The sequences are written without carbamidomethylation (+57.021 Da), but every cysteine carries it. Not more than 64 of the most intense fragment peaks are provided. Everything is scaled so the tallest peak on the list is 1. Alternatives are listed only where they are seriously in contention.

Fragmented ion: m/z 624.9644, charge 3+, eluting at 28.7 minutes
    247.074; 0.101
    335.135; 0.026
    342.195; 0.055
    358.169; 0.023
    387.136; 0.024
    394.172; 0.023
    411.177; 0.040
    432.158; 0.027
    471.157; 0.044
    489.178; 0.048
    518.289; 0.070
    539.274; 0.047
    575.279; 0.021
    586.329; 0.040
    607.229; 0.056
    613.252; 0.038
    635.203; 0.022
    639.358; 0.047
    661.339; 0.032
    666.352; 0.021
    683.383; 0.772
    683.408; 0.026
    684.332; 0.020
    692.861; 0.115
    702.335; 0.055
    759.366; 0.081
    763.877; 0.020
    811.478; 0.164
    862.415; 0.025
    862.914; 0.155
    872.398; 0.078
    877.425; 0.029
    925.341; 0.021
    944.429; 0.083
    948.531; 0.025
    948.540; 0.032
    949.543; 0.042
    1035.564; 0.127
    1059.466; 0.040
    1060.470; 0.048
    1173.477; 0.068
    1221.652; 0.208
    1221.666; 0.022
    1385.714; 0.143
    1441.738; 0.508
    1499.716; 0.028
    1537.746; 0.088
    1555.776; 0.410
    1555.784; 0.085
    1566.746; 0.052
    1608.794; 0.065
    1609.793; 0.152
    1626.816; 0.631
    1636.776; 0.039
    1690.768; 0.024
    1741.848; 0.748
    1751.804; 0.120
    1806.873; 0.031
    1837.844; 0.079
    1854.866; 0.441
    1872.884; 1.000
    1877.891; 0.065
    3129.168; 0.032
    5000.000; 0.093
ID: MDANGYWSHKPGGTPVR, high
Mods: none
Calculated monoisotopic mass: 1871.8737 Da
Observed mass: 1871.871 Da
Identified fragments:
586.329	y6
683.383	y7
342.195	y7(2+)
811.478	y8
948.540	y9
1035.564	y10
518.289	y10(2+)
1221.652	y11
692.861	y12(2+)
1441.738	y13
1555.776	y14
1626.816	y15
1741.848	y16
247.074	b2
432.158	b4
489.178	b5
925.341	b8
666.352	y7-17
1537.746	y14-18
1608.794	y15-18
1609.793	y15-17
862.415	y16-18(2+)
862.914	y16-17(2+)
1173.477	b10-17
1872.884	prec
335.135	internal NGY
411.177	internal WSH
539.274	internal WSHK

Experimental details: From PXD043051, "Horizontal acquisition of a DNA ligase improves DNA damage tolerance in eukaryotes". The biological material was derived from Adineta vaga. Proteins were digested with trypsin. MS instrument: timsTOF Pro.